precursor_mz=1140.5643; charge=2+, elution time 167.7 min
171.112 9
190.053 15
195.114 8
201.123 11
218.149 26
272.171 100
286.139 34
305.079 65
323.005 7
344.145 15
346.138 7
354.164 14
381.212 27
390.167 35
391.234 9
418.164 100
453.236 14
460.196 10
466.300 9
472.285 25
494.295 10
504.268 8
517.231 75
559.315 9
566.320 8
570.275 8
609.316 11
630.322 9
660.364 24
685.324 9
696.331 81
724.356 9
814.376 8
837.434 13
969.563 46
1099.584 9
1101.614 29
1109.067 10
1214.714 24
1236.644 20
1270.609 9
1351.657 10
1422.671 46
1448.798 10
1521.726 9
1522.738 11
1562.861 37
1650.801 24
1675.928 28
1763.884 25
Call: (+42.01)-M(+15.99)DLVLEVADHYVLDDLYAK
Certainty: 99%
Calculated monoisotopic mass: 2279.1032 Da | Bond coverage: 15 of 18 | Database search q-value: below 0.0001 | From protein: Delta(7)-sterol 5(6)-desaturase ERG3 (ERG3, P32353) | Residues: 1-19 | Taxon: Saccharomyces cerevisiae | Stretches of unproven order: E6-V7, Y11-V12, A18-K19
Assignments:
* 171.112 = int(VA)
* 190.053 = b1
* 201.123 = y2-NH3
* 218.149 = y2
* 286.139 = int(VAD)
* 305.079 = b2
* 344.145 = int(LDD)
* 354.164 = b3-CH4SO
* 381.212 = y3
* 390.167 = a3
* 418.164 = b3
* 453.236 = b4-CH4SO
* 494.295 = y4
* 517.231 = b4
* 566.320 = b5-CH4SO
* 609.316 = y5
* 630.322 = b5
* 724.356 = y6
* 837.434 = y7
* 1099.584 = y9
* 1236.644 = y10
* 1351.657 = y11
* 1422.671 = y12
* 1650.801 = y14
* 1763.884 = y15

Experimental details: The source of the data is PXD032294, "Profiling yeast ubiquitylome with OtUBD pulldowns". In terms of species, the sample is from Saccharomyces cerevisiae. Recorded for this sample: material: whole cell lysate, affinity pulldown eluate; medium: YPD; time: mid-exponential phase. The sample was digested using trypsin. Run on Q Exactive.